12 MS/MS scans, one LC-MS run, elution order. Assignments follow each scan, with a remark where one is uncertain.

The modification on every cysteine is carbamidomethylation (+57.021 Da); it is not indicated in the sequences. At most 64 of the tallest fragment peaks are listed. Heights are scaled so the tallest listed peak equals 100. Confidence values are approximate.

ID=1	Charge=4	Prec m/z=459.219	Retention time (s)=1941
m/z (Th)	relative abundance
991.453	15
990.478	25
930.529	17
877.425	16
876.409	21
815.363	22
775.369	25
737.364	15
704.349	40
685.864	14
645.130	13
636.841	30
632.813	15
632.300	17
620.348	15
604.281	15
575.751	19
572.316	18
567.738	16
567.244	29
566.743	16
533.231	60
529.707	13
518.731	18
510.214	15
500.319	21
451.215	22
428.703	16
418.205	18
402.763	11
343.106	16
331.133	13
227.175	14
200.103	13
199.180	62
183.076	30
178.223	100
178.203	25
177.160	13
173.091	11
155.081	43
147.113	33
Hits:
* EACSNENVHK(gg)EFKK (prob. 50%)
* EACSNENVHKEFK(gg)K (prob. 30%)
* EACSNENVHKEFKK(gg) (prob. 5%)
The fragments leave the site open.
Assignments for the first candidate: 147.113 is y1, 930.529 is y6, 572.316 is y8 2+, 636.841 is y9 2+, 737.364 is y11 2+, 183.076 is b2-H2O, 343.106 is b3-H2O, 173.091 is a2

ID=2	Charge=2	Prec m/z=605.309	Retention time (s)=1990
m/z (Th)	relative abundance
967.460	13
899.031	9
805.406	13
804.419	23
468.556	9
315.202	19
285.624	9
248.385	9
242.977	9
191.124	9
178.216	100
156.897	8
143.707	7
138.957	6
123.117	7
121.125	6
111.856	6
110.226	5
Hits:
* K(gg)YSSVSEPAK (prob. 90%)
Assignments: 315.202 is y3, 804.419 is y8, 967.460 is y9

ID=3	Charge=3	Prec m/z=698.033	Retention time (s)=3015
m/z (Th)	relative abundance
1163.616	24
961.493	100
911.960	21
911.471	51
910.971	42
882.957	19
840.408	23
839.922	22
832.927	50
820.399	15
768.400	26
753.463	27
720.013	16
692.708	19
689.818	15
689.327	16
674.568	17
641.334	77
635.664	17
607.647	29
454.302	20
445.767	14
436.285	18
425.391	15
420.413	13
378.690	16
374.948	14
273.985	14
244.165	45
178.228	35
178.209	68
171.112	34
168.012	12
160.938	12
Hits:
* GITGVEDKESWHGK(gg)PLPK (prob. 99%)
Assignments: 244.165 is y2, 454.302 is y4, 753.463 is y6, 445.767 is y7 2+, 1163.616 is y9, 768.400 is y12 2+, 832.927 is y13 2+, 910.971 is y15 2+, 607.647 is y15 3+, 961.493 is y16 2+, 641.334 is y16 3+, 171.112 is b2, 689.818 is b13-H2O 2+, 911.471 is y15 2+ iso1

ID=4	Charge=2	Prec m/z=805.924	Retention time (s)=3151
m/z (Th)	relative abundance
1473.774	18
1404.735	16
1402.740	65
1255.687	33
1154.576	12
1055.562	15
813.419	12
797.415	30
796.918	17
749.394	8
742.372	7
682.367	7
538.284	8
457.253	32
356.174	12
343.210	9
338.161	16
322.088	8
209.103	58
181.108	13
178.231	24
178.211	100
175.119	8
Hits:
* HAFSLK(gg)QLDNPAR (prob. 99%)
Assignments: 175.119 is y1, 343.210 is y3, 457.253 is y4, 813.419 is y7, 1055.562 is y8, 1255.687 is y10, 1402.740 is y11, 1473.774 is y12, 209.103 is b2, 356.174 is b3, 1154.576 is b9, 338.161 is b3-H2O, 538.284 is b5-H2O, 181.108 is a2, 796.918 is precursor-H2O 2+, 797.415 is precursor-NH3 2+

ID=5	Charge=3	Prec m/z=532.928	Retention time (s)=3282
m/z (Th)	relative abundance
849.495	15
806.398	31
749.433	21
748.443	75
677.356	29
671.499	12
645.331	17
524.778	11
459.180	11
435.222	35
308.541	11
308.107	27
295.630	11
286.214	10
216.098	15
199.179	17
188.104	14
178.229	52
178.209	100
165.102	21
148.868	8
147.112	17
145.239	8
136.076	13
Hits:
* FCIQEIEK(gg)SGGSK (prob. 90%)
Assignments: 147.112 is y1, 435.222 is y5, 677.356 is y6, 806.398 is y7, 645.331 is y11 2+, 308.107 is b2

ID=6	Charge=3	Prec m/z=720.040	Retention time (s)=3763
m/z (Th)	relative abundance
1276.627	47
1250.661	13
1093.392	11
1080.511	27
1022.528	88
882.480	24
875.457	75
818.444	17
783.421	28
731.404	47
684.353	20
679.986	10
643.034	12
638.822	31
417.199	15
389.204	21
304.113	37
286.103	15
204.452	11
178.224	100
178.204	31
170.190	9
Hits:
* TFHGAGLVVPVDK(gg)NDVGYR (prob. 60%)
* another sequence or form (prob. 40%)
Assignments: 1080.511 is y8, 1276.627 is y10, 638.822 is y10 2+, 684.353 is b7, 783.421 is b8, 882.480 is b9

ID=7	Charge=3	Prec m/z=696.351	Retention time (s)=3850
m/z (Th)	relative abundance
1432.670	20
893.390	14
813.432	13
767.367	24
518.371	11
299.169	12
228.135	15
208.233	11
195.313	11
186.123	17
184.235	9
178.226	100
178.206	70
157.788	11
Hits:
* LNAALATPAK(gg)EMGMGNVER (prob. 90%)
Assignments: 893.390 is y8, 1432.670 is y12, 767.367 is y13 2+, 228.135 is b2, 299.169 is b3

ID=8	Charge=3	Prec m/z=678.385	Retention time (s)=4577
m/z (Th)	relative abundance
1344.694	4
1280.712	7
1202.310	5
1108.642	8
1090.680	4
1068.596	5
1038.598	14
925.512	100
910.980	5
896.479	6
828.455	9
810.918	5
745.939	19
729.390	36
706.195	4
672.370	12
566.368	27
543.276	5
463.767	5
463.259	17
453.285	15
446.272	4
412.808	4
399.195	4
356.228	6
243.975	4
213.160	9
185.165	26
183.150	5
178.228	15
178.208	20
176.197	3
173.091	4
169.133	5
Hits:
* VLDSGAPIK(gg)IPVGPETLGR (prob. 99%)
Assignments: 446.272 is y4, 672.370 is y6, 729.390 is y7, 828.455 is y8, 925.512 is y9, 463.259 is y9 2+, 1038.598 is y10, 745.939 is y13 2+, 213.160 is b2, 543.276 is b6, 1108.642 is b10, 185.165 is a2, 356.228 is IK(gg) internal, 453.285 is PIK(gg) internal, 566.368 is PIK(gg)I internal

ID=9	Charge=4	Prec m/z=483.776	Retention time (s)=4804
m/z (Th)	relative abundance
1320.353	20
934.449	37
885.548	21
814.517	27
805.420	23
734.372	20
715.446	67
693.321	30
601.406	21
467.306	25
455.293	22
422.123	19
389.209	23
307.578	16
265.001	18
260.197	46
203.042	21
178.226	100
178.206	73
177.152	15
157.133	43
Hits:
* IATEKDFLEAVNK(gg)VIK (prob. 90%)
Assignments: 260.197 is y2, 601.406 is y4, 715.446 is y5, 814.517 is y6, 885.548 is y7, 805.420 is b7, 157.133 is a2

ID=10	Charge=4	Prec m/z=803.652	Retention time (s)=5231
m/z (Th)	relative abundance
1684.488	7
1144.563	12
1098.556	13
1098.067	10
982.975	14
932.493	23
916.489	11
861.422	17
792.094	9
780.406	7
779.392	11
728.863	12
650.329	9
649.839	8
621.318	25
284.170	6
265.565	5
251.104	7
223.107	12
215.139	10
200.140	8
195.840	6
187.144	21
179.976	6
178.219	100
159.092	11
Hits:
* QVFK(gg)ELEFLGWYTTGGPPDPSDIHVHK (prob. 90%)
Assignments: 284.170 is y2, 932.493 is y8, 1144.563 is y10, 621.318 is y11 2+, 649.839 is y12 2+, 728.863 is y14 2+, 779.392 is y15 2+, 200.140 is a2, 159.092 is imm. W

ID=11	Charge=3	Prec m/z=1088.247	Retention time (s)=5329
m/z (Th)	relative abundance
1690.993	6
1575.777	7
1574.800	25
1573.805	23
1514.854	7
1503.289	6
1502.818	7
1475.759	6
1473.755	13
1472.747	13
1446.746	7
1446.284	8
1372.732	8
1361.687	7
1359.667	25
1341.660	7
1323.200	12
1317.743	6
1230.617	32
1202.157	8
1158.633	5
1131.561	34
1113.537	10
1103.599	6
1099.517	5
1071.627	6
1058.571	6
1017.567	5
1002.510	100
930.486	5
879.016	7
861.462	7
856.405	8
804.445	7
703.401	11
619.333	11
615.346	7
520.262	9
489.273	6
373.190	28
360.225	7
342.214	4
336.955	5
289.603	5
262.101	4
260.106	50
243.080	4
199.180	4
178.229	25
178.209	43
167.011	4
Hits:
* GGMQIFVKTLTGK(gg)TITLEVEPSDTIENVK (prob. 85%)
* another sequence or form (prob. 15%)
Assignments: 360.225 is y3, 489.273 is y4, 703.401 is y6, 1002.510 is y9, 1131.561 is y10, 1230.617 is y11, 1359.667 is y12, 1472.747 is y13, 1573.805 is y14, 861.462 is b8, 342.214 is y3-H2O, 1113.537 is y10-H2O, 1341.660 is y12-H2O, 1058.571 is b10-NH3, 1158.633 is b11-H2O, 260.106 is MQ internal, 373.190 is MQI internal, 520.262 is MQIF internal, 1473.755 is y13 iso1, 1574.800 is y14 iso1

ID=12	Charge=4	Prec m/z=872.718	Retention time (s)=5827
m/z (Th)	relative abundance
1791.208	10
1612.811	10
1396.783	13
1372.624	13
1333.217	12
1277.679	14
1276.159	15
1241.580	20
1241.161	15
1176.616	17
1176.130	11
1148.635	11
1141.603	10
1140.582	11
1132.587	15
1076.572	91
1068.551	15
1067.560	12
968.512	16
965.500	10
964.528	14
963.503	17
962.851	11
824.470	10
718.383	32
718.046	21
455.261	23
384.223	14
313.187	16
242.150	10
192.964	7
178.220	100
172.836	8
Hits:
* ALQAAIQQLAEAQPEATAK(gg)NLLHSLQSSGIGSK (prob. 85%)
* another sequence or form (prob. 15%)
Assignments: 963.503 is y10, 1076.572 is y20 2+, 718.046 is y20 3+, 1140.582 is y21 2+, 1176.130 is y22 2+, 1276.159 is y24 2+, 313.187 is b3, 384.223 is b4, 455.261 is b5, 824.470 is b8, 1067.560 is y20-H2O 2+, 718.383 is y20 3+ iso1

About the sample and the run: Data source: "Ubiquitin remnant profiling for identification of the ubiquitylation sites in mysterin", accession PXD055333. The origin of the sample is Homo sapiens. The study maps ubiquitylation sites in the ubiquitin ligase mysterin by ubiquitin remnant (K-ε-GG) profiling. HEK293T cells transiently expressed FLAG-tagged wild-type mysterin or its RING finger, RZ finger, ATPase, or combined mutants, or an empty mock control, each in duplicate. Sample details: strain: HEK293T; material: cells; genotype: mysterin RZ finger mutant (H4509A) overexpression; extract: K-ε-GG ubiquitin remnant peptide enrichment. The peptides result from digestion with trypsin. Peptides were fragmented with HCD and the spectra were recorded on Orbitrap Fusion Lumos.